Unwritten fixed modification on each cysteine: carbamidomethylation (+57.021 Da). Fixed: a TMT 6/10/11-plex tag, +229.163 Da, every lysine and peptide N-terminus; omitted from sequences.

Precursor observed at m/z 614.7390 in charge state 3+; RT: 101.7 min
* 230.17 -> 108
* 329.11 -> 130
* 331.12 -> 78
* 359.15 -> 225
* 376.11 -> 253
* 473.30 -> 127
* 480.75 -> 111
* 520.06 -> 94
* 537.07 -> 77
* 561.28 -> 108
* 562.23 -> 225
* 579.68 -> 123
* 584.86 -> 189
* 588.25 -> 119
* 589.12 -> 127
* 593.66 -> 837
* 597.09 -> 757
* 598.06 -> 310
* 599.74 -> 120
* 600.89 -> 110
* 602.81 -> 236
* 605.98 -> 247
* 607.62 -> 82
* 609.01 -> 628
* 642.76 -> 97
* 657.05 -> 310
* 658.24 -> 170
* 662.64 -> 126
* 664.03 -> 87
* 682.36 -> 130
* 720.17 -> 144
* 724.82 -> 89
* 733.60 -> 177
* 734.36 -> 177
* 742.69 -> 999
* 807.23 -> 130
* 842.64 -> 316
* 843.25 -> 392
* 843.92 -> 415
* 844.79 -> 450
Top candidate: EPLSLINLKK
Posterior probability: 95%
Mods: only the fixed ones; Chemical formula: C77[13C]12H155N16[15N]3O21; Calculated mass: 1841.1959 Da; Share of listed intensity explained: 35%; From protein: Serine/threonine-protein phosphatase PGAM5, mitochondrial (Pgam5, Q8BX10); Taxon: Mus musculus; Precursor neutral mass: 1841.195 Da
Peaks accounted for:
331.12  a_1
359.15  b_1
376.11  y_1
480.75  y_4^2
537.07  y_5^2
593.66  y_6^2
609.01  prec-H2O^3
733.60  y_2 or y_9-H2O^2
742.69  y_9^2

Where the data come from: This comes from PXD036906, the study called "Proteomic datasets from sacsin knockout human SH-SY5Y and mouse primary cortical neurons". This one is from Mus musculus. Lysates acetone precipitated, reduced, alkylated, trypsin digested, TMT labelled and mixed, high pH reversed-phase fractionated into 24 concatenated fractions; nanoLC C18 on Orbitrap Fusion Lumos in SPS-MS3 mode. Enzymatic digestion was performed using trypsin. Precursors were fragmented using CID. Fragment m/z values are accurate only to about 0.5.